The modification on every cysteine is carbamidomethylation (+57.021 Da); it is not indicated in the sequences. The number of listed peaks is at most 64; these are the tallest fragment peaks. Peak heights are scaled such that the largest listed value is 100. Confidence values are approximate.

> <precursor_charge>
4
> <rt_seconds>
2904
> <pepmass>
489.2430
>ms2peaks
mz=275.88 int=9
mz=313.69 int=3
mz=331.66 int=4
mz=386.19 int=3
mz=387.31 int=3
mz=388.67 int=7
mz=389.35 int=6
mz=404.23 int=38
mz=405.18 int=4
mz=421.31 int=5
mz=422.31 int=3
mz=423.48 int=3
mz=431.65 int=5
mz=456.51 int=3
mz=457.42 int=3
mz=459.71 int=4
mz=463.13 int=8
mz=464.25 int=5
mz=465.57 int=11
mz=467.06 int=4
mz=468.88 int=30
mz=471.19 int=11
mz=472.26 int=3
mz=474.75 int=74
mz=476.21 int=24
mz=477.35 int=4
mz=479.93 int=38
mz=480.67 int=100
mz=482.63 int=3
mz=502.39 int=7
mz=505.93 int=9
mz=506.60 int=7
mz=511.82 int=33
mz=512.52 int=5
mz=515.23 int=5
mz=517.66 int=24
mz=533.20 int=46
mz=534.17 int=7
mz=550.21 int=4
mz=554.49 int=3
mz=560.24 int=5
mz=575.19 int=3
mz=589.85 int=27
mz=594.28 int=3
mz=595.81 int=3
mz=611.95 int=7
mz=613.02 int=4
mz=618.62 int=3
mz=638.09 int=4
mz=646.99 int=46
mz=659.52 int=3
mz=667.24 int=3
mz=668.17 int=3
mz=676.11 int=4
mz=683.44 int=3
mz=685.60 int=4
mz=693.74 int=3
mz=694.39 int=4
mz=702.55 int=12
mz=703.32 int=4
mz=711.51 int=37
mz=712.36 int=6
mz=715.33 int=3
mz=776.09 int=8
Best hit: HIGIEYTHINNEEQTR (secure)
Modified residues: none | Calculated monoisotopic mass: 1952.9341 Da | Bonds covered: 8 of 15 | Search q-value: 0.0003 | Neutral mass: 1952.943 Da | Residues the ladder does not order: H1-I4, Y6-H8, I9-N10, T15-R16
Fragment ions: 275.88 [y2], 404.23 [y3], 533.20 [y4], 511.82 [y12+++], 550.21 [b5], 476.21 [b8++], 589.85 [b10++], 646.99 [b11++], 711.51 [b12++], 474.75 [b12+++], 517.66 [b13+++], 702.55 [y11++ or b12-H2O++], 776.09 [y6 or b13++], 405.18 [y3 iso1], 534.17 [y4 iso1]

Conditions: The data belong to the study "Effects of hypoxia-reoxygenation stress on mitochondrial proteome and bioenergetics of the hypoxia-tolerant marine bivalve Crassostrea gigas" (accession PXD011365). Biological source: Magallana gigas. Sample conditions: material: gill mitochondria; extract: phosphoprotein-enriched mitochondrial proteins. For digestion, trypsin was used. Fragmentation type: CID. Low-resolution MS/MS; allow 0.5 m/z on fragment masses.